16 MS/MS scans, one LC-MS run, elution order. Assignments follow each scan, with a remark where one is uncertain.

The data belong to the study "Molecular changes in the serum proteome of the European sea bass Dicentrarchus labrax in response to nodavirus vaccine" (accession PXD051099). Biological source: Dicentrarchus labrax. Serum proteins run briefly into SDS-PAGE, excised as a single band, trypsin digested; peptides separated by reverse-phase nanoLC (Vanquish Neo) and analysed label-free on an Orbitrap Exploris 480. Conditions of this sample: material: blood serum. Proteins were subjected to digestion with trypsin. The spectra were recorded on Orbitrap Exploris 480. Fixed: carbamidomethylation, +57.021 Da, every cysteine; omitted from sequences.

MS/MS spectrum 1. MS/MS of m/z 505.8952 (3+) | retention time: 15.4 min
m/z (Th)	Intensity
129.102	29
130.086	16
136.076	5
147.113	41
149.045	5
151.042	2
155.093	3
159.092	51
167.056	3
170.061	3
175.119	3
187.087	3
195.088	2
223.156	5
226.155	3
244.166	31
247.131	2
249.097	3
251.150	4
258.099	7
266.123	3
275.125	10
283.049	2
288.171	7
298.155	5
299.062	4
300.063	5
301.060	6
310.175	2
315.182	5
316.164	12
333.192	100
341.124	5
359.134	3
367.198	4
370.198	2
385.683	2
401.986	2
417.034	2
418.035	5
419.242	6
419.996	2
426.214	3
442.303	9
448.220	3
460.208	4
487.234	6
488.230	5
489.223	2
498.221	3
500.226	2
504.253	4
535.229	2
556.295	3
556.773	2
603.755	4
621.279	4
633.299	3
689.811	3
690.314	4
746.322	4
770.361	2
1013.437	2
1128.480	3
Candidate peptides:
1) HHIDENHEHGYK [99%]
Precursor error: -0.9 ppm
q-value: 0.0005
Neutral mass: 1514.664 Da
Explained peaks: 129.102 = y1-H2O; 130.086 = y1-NH3; 136.076 = imm(Y); 147.113 = y1; 247.131 = a2; 275.125 = b2; 310.175 = y2; 367.198 = y3; 370.198 = b3-H2O; 385.683 = y6++; 460.208 = y11+++; 487.234 = y4-NH3; 498.221 = y8-H2O++; 504.253 = y4; 603.755 = b10++; 621.279 = y10++; 633.299 = y5; 689.811 = y11++; 690.314 = y11++ 13C; 746.322 = b6; 770.361 = y6; 1013.437 = y8; 1128.480 = y9

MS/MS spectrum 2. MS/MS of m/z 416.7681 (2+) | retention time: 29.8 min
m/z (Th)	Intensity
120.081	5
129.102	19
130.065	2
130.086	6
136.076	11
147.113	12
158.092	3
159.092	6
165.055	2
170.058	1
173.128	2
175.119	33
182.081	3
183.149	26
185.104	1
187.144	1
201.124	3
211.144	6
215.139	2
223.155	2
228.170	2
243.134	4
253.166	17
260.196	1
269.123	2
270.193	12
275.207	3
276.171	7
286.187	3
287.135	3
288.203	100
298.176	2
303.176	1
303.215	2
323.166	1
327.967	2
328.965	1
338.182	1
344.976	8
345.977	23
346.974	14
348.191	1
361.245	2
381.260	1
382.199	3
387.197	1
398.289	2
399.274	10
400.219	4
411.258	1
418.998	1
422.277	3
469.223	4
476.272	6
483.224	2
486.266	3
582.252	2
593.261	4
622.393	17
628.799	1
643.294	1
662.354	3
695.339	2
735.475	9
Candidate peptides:
1) PISLFKK [99%]
Precursor error: -0.2 ppm
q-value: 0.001
Neutral mass: 831.522 Da
Explained peaks: 120.081 = imm(F); 129.102 = y1-H2O; 130.086 = y1-NH3; 147.113 = y1; 183.149 = a2; 211.144 = b2; 275.207 = y2; 298.176 = b3; 348.191 = int(SLF); 411.258 = b4; 422.277 = y3; 622.393 = y5; 735.475 = y6

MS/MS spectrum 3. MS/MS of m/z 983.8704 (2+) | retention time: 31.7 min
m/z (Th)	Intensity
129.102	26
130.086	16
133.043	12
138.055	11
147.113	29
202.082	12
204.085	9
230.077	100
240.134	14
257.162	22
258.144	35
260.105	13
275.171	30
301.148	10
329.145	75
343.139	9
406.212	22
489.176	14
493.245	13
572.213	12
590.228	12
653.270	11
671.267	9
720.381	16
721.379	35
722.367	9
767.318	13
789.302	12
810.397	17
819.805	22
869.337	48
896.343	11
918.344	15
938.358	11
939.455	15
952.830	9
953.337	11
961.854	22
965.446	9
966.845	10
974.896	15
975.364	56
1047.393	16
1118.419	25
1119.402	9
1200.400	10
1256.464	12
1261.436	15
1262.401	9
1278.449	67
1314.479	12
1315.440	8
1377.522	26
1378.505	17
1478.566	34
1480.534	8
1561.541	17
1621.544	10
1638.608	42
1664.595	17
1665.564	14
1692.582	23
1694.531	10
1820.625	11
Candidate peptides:
1) NDVCTVCAEENCSMQK with a sodium ion in place of a proton (+21.982 Da); the site is not settled [90%]
Neutral mass: 1965.726 Da
Explained peaks: 129.102 = y1-H2O; 130.086 = y1-NH3; 133.043 = imm(C(cam)); 147.113 = y1; 202.082 = a2; 230.077 = b2; 257.162 = y2-H2O; 258.144 = y2-NH3; 260.105 = int(VC); 275.171 = y2; 301.148 = a3; 329.145 = b3; 406.212 = y3; 489.176 = b4; 493.245 = y4; 572.213 = b5-H2O; 590.228 = b5; 653.270 = y5; 767.318 = y6; 819.805 = y13++; 869.337 = y14++; 918.344 = y7; 975.364 = parent-NH3++; 1047.393 = y8; 1118.419 = y9; 1261.436 = y10-NH3; 1278.449 = y10; 1314.479 = b11; 1377.522 = y11; 1478.566 = y12; 1561.541 = b13; 1638.608 = y13; 1692.582 = b14; 1820.625 = b15

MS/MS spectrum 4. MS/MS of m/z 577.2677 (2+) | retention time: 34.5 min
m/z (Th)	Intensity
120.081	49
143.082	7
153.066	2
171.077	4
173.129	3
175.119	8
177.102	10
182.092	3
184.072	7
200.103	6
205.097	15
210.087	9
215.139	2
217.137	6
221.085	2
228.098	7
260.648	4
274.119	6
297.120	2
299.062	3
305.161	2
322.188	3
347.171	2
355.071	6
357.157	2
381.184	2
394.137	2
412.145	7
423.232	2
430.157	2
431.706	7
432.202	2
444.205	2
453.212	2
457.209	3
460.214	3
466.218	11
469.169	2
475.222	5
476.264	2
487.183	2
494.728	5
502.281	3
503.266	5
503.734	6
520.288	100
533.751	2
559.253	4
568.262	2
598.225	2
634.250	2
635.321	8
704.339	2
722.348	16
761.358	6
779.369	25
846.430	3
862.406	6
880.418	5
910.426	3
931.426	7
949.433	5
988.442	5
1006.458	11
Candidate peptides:
1) FGST(-18.01)GSDPTFR [65%]
2) FGS(-18.01)TGSDPTFR [25%]
The doubt is over which residue is modified.
Neutral mass: 1152.521 Da
Explained peaks (best match): 120.081 = imm(F); 143.082 = int(ST(-18.01)-CO); 153.066 = int(ST(-18.01)-H2O); 171.077 = int(ST(-18.01)); 175.119 = y1; 177.102 = a2; 205.097 = b2; 210.087 = int(GST(-18.01)-H2O); 228.098 = int(GST(-18.01)); 274.119 = b3-H2O; 305.161 = y2-NH3; 322.188 = y2; 357.157 = b4-H2O; 381.184 = y7-H2O++; 423.232 = y3; 431.706 = y8++; 466.218 = y9-H2O++; 475.222 = y9++; 494.728 = y10-H2O++; 502.281 = y4-H2O; 503.266 = y4-NH3; 503.734 = y10++; 520.288 = y4; 568.262 = parent-H2O++; 634.250 = b7; 635.321 = y5; 704.339 = y6-H2O; 722.348 = y6; 761.358 = y7-H2O; 779.369 = y7; 862.406 = y8; 931.426 = y9-H2O; 949.433 = y9; 988.442 = y10-H2O; 1006.458 = y10

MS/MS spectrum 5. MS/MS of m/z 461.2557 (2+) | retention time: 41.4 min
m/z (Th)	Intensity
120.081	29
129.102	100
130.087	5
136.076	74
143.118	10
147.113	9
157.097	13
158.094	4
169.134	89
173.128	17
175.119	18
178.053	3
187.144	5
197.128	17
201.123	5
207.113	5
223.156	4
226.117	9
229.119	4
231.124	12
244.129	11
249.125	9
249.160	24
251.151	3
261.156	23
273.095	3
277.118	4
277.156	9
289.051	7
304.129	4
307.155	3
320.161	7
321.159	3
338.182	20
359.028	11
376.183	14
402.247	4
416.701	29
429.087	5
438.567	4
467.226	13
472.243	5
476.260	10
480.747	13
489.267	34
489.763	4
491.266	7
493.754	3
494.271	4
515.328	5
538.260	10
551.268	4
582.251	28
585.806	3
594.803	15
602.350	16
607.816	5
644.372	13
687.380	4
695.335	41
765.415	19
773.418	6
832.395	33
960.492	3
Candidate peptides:
1) GVYILN(+0.98)NK [95%]
Precursor error: +0.1 ppm
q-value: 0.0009
Neutral mass: 920.497 Da
Explained peaks: 129.102 = a2; 130.087 = y1-NH3; 136.076 = imm(Y); 147.113 = y1; 157.097 = b2; 244.129 = y2-NH3; 261.156 = y2; 320.161 = b3; 376.183 = y3; 472.243 = y4-NH3; 489.267 = y4; 602.350 = y5; 765.415 = y6

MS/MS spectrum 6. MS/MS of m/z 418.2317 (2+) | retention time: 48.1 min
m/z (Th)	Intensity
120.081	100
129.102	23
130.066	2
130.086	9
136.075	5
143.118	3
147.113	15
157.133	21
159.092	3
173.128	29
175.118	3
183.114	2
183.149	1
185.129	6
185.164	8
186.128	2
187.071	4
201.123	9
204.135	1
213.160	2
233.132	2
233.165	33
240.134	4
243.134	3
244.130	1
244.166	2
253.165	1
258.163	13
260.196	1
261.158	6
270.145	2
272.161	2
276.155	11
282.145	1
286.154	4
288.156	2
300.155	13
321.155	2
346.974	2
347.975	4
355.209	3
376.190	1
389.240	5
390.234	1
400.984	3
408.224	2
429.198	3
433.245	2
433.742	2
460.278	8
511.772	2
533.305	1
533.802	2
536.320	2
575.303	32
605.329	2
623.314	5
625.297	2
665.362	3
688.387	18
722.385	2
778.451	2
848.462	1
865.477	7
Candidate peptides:
1) FLDALEK [85%]
2) LFDAELK [10%]
The evidence is split between these peptides.
Precursor error: +0.2 ppm
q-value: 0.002
Neutral mass: 834.449 Da
Explained peaks (best match): 120.081 = imm(F); 129.102 = y1-H2O; 130.086 = y1-NH3; 147.113 = y1; 157.133 = int(AL-CO); 185.129 = int(AL); 187.071 = int(DA); 233.165 = a2; 243.134 = int(LE); 261.158 = b2; 276.155 = y2; 288.156 = y5++; 300.155 = int(LDA); 376.190 = b3; 389.240 = y3; 429.198 = int(DALE); 460.278 = y4; 575.303 = y5; 688.387 = y6

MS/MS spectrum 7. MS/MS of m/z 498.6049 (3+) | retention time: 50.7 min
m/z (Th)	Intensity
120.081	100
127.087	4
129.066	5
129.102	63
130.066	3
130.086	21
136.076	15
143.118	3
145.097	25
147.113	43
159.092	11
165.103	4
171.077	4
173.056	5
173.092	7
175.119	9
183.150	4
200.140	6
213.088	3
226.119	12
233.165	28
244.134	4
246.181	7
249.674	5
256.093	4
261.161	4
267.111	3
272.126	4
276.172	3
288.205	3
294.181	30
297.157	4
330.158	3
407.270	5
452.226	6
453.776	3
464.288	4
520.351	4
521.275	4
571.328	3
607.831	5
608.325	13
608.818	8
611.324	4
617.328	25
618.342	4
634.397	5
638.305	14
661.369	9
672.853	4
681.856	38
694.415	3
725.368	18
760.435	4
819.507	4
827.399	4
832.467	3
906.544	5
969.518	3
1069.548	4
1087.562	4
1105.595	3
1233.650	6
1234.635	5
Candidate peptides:
1) LFQ(-17.03)SESGKNLLFK [65%]
2) something unlisted [35%]
Neutral mass: 1492.793 Da
Explained peaks: 120.081 = imm(F); 129.102 = y1-H2O; 130.086 = y1-NH3; 147.113 = y1; 233.165 = a2; 261.161 = b2; 276.172 = y2-H2O; 294.181 = y2; 407.270 = y3; 453.776 = y8++; 520.351 = y4; 608.325 = y11-H2O++; 608.818 = y11-NH3++; 617.328 = y11++; 634.397 = y5; 681.856 = y12-H2O++; 819.507 = y7; 906.544 = y8; 1069.548 = b10-H2O; 1087.562 = b10; 1105.595 = y10-NH3; 1233.650 = y11

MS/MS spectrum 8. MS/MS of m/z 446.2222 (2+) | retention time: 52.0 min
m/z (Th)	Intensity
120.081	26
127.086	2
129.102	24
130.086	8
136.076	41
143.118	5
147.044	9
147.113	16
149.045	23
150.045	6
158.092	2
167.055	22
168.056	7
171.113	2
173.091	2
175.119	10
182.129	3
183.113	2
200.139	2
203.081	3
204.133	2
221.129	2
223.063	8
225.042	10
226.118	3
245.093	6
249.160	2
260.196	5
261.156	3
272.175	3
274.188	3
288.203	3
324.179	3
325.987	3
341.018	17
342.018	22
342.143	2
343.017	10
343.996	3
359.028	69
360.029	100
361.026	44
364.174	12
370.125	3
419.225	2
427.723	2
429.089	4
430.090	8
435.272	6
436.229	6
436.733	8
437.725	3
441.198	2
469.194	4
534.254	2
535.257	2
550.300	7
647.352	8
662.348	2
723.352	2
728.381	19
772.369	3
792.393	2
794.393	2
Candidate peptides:
1) FN(-17.03)PDFIR [40%]
2) something unlisted [60%]
Neutral mass: 890.430 Da
Explained peaks: 120.081 = imm(F); 158.092 = y1-NH3; 175.119 = y1; 245.093 = b2; 288.203 = y2; 324.179 = y5++; 342.143 = b3; 364.174 = y6-NH3++; 435.272 = y3; 550.300 = y4; 647.352 = y5

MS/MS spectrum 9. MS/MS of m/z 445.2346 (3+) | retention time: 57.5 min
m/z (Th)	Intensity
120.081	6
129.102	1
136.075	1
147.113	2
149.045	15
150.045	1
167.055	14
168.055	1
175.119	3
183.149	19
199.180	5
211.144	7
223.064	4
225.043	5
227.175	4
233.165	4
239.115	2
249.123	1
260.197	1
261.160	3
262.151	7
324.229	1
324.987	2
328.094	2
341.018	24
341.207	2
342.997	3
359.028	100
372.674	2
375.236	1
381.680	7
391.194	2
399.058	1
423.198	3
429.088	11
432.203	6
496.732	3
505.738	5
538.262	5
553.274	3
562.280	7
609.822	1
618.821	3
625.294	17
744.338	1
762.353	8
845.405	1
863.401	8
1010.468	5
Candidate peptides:
1) PLLFTHSFESR [99%]
Precursor error: -0.5 ppm
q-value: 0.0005
Neutral mass: 1332.682 Da
Explained peaks: 120.081 = imm(F); 175.119 = y1; 183.149 = a2; 211.144 = b2; 262.151 = y2; 324.229 = b3; 372.674 = y6-H2O++; 381.680 = y6++; 391.194 = y3; 423.198 = y7-H2O++; 432.203 = y7++; 496.732 = y8-H2O++; 505.738 = y8++; 538.262 = y4; 553.274 = y9-H2O++; 562.280 = y9++; 609.822 = y10-H2O++; 618.821 = y10++; 625.294 = y5; 744.338 = y6-H2O; 762.353 = y6; 863.401 = y7; 1010.468 = y8

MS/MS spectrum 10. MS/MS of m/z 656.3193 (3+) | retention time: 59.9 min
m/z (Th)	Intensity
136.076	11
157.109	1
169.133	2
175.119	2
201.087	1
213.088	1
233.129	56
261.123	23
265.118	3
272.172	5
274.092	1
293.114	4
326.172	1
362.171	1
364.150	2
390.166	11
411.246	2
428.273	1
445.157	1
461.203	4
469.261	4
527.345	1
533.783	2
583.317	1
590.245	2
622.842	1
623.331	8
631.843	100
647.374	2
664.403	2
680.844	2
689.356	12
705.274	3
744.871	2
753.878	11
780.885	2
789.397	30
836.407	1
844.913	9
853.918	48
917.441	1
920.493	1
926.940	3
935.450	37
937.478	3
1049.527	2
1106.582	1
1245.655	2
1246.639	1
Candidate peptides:
1) PYEAEDPVECLHVRPR [99%]
Precursor error: -0.3 ppm
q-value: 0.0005
Neutral mass: 1965.936 Da
Explained peaks: 136.076 = imm(Y); 157.109 = y1-H2O; 175.119 = y1; 201.087 = int(EA); 213.088 = int(DP); 233.129 = a2; 261.123 = b2; 265.118 = int(YE-CO); 272.172 = y2; 293.114 = int(YE); 326.172 = int(PVE); 362.171 = a3; 364.150 = int(YEA); 390.166 = b3; 411.246 = y3-NH3; 428.273 = y3; 445.157 = int(EAED); 461.203 = b4; 469.261 = y7++; 527.345 = y4; 533.783 = y8++; 583.317 = y9++; 590.245 = b5; 622.842 = y10-H2O++; 623.331 = y10-NH3++; 631.843 = y10++; 647.374 = y5-NH3; 664.403 = y5; 680.844 = y11-NH3++; 689.356 = y11++; 705.274 = b6; 744.871 = y12-H2O++; 753.878 = y12++; 780.885 = y13-NH3++; 789.397 = y13++; 844.913 = y14-H2O++; 853.918 = y14++; 920.493 = y7-NH3; 926.940 = y15-NH3++; 935.450 = y15++; 1049.527 = y8-NH3; 1245.655 = y10-NH3

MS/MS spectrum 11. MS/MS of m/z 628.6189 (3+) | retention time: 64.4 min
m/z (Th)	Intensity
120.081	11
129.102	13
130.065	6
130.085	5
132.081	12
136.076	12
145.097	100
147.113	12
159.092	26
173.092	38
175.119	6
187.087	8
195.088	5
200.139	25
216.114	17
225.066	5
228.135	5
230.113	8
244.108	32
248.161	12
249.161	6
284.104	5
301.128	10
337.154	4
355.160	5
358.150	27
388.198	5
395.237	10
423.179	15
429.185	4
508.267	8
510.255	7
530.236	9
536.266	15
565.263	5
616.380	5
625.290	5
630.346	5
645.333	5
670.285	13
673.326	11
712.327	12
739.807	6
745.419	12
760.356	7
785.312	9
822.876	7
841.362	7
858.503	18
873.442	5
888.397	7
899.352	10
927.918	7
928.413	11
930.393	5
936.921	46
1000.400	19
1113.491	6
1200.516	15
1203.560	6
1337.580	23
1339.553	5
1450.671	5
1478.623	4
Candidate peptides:
1) LYSAHN(+0.98)DQLEFMCVR [50%]
2) LYSAHNDQ(+0.98)LEFMCVR [15%]
3) something unlisted [35%]
The doubt is over which residue is modified.
Neutral mass: 1882.835 Da
Explained peaks (best match): 120.081 = imm(F); 136.076 = imm(Y); 175.119 = y1; 249.161 = a2; 565.263 = y4; 670.285 = b6-NH3; 712.327 = y5; 785.312 = b7-NH3; 841.362 = y6; 930.393 = b8

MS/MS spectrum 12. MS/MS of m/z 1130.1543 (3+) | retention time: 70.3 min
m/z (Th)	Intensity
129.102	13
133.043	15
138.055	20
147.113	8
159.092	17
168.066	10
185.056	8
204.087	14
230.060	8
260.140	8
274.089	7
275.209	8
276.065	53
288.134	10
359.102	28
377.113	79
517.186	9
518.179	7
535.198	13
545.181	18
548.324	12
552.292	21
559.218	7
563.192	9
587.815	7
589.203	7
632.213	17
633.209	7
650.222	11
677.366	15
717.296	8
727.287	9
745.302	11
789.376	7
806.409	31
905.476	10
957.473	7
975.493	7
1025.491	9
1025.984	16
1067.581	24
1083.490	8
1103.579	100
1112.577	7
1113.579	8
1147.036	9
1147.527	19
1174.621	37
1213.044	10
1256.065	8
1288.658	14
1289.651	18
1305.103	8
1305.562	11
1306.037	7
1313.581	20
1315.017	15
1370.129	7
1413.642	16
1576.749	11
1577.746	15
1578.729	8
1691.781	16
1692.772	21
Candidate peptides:
1) CDTWSINSMGADGTTVDCQN(+0.98)APTVEECLKK [65%]
2) CDTWSINSMGADGTTVDCQ(+0.98)NAPTVEECLKK [25%]
The doubt is over which residue is modified.
Neutral mass: 3387.441 Da
Explained peaks (best match): 129.102 = y1-H2O; 133.043 = a1; 147.113 = y1; 159.092 = imm(W); 260.140 = int(TW-CO); 275.209 = y2; 276.065 = b2; 288.134 = int(TW); 359.102 = b3-H2O; 377.113 = b3; 535.198 = a4; 545.181 = b4-H2O; 548.324 = y4; 552.292 = y9++; 563.192 = b4; 587.815 = y10++; 632.213 = b5-H2O; 650.222 = b5; 677.366 = y5; 745.302 = b6-H2O; 789.376 = y13++; 806.409 = y6; 905.476 = y7; 1025.984 = y18++; 1083.490 = y19++; 1103.579 = y9; 1147.527 = y21++; 1174.621 = y10; 1213.044 = y22++; 1289.651 = y11; 1313.581 = y24++; 1370.129 = y25++; 1413.642 = y26++; 1577.746 = y13; 1692.772 = y14

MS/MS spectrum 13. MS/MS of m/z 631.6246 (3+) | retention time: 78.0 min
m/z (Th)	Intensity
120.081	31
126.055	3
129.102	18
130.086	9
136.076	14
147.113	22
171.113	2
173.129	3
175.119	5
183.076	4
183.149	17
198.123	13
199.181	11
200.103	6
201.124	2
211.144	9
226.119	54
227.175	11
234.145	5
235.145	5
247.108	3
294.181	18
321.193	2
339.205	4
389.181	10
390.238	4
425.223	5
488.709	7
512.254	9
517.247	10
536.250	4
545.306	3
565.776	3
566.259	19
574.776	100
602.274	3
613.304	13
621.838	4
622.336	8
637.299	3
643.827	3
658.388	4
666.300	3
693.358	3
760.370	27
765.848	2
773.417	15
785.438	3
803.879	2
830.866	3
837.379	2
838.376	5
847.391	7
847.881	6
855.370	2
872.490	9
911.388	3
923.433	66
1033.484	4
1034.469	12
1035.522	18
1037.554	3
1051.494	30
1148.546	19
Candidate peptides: unknown
Neutral mass: 1891.852 Da

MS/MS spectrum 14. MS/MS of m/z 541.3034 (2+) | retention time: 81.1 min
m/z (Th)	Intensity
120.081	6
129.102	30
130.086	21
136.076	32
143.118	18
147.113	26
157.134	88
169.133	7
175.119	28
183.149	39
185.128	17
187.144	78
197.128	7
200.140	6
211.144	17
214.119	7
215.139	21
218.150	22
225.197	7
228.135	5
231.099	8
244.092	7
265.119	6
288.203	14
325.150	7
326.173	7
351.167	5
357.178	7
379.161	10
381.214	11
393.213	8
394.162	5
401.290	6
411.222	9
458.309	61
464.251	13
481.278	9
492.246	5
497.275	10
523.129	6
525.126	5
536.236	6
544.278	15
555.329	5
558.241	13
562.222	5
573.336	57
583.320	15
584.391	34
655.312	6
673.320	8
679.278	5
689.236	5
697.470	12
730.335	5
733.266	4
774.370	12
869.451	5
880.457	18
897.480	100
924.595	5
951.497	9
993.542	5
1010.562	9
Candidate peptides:
1) ALN(-17.03)NLDGLLR [55%]
2) ALNN(-17.03)LDGLLR [15%]
3) something unlisted [30%]
The doubt is over which residue is modified.
Neutral mass: 1080.592 Da
Explained peaks (best match): 157.134 = a2; 175.119 = y1; 185.128 = b2; 200.140 = int(NL-CO); 228.135 = int(NL); 265.119 = b3-NH3; 288.203 = y2; 325.150 = int(LN(-17.03)N); 379.161 = b4-NH3; 401.290 = y3; 458.309 = y4; 492.246 = b5-NH3; 497.275 = y9-NH3++; 555.329 = y5-H2O; 573.336 = y5; 880.457 = y8-NH3; 897.480 = y8; 993.542 = y9-NH3; 1010.562 = y9

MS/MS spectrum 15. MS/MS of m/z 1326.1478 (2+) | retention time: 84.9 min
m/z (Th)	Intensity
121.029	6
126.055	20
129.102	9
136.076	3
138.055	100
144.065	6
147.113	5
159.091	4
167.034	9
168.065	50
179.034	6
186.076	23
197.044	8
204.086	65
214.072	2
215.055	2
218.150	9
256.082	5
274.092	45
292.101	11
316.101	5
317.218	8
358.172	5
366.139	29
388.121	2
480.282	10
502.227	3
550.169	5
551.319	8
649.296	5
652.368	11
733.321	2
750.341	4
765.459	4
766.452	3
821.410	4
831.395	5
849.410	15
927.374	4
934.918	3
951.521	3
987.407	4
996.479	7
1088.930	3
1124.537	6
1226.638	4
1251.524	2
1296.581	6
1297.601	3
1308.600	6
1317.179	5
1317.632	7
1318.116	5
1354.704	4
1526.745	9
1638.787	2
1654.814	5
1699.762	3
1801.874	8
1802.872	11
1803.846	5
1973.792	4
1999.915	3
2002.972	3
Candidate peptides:
1) KNDGSFTVFQGDQSSTWLTAYVAK via the M+1 peak [99%]
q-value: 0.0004
Neutral mass: 2650.281 Da (M+1 peak)
Explained peaks: 129.102 = y1-H2O; 136.076 = imm(Y); 147.113 = y1; 159.091 = imm(W); 218.150 = y2; 317.218 = y3; 358.172 = b3; 480.282 = y4; 502.227 = b5; 551.319 = y5; 649.296 = b6; 652.368 = y6; 733.321 = b7-NH3; 750.341 = b7; 765.459 = y7; 821.410 = a8; 831.395 = b8-H2O; 849.410 = b8; 951.521 = y8; 996.479 = b9; 1124.537 = b10; 1226.638 = y11; 1296.581 = b12; 1354.704 = y12; 1526.745 = y14; 1654.814 = y15; 1699.762 = b16; 1801.874 = y16; 1802.872 = y16 13C

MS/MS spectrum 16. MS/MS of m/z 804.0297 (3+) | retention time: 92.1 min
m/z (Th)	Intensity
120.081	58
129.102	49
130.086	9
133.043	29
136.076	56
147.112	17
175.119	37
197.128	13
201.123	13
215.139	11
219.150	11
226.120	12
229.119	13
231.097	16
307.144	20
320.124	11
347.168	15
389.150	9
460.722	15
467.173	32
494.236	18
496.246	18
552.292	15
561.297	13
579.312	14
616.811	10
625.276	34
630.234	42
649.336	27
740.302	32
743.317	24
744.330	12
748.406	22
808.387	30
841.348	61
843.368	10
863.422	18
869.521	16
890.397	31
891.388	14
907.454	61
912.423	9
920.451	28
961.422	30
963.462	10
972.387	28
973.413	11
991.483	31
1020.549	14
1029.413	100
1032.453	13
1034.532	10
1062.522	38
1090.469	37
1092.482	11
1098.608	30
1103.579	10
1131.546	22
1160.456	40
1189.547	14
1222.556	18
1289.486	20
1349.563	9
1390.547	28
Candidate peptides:
1) SSYKLNN(+0.98)VLTEMGMTDMFGDR [60%]
2) SSYKLN(+0.98)NVLTEMGMTDMFGDR [35%]
The doubt is over which residue is modified.
Neutral mass: 2409.067 Da
Explained peaks (best match): 120.081 = imm(F); 136.076 = imm(Y); 175.119 = y1; 197.128 = int(LT-H2O); 215.139 = int(LT); 231.097 = int(TE); 320.124 = b3-H2O; 347.168 = y3; 494.236 = y4; 552.292 = b10-H2O++; 561.297 = b10++; 579.312 = b5; 616.811 = b11-H2O++; 625.276 = y5; 740.302 = y6; 743.317 = y13-H2O++; 808.387 = b7; 841.348 = y7; 907.454 = b8; 972.387 = y8; 1020.549 = b9; 1029.413 = y9; 1032.453 = b18++; 1103.579 = b10-H2O; 1160.456 = y10; 1289.486 = y11; 1390.547 = y12